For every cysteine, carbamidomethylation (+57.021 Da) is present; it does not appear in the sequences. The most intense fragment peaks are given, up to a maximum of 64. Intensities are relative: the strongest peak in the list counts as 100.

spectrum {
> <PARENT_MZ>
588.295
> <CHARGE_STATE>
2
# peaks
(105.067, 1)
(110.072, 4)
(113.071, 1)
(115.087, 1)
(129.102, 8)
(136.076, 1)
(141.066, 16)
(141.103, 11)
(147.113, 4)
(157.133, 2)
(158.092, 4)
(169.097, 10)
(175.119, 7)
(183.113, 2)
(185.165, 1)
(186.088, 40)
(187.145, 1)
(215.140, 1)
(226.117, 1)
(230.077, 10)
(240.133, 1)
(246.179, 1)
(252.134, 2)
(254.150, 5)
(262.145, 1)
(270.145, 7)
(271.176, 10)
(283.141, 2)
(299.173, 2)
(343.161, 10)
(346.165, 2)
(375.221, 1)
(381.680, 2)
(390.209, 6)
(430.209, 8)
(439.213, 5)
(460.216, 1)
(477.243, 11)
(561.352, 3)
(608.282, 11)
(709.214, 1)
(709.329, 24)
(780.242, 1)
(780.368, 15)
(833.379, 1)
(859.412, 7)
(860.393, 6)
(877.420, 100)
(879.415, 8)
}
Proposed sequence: GGALPATMSGASR
Est. probability: 99%
PTMs: none; Elemental formula: C47H82N16O17S; Explained intensity: 76%; Backbone bonds with an ion: 8 of 12; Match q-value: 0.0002; Organism: Neurospora crassa; Order not shown by the fragments: G1-A3, G10-S12
Interpreted peaks: internal PA-CO 141.10 | a3 158.09 | internal PA 169.10 | y1 175.12 | b3 186.09 | internal PAT-H2O 252.13 | internal PAT 270.15 | a4 271.18 | b4 299.17 | y7-H2O²⁺ 346.17 | y8-H2O²⁺ 381.68 | y4 390.21 | y9-H2O²⁺ 430.21 | y9²⁺ 439.21 | y5-NH3 460.22 | y5 477.24 | y6 608.28 | y7 709.33 | y8 780.37 | y9-H2O 859.41 | y9-NH3 860.39 | y9 877.42

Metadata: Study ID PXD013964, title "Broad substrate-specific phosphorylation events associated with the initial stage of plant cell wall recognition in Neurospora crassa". Sample organism: Neurospora crassa. Experimental condition: strain: FGSC 2489; genotype: wild type; medium: Vogel's salts, pre-grown on 2% sucrose; treatment: D-galacturonic acid + L-rhamnose; dose: 1 mM each; time: 2 minute. Enzyme used for proteolysis: trypsin. These spectra were measured on Q Exactive.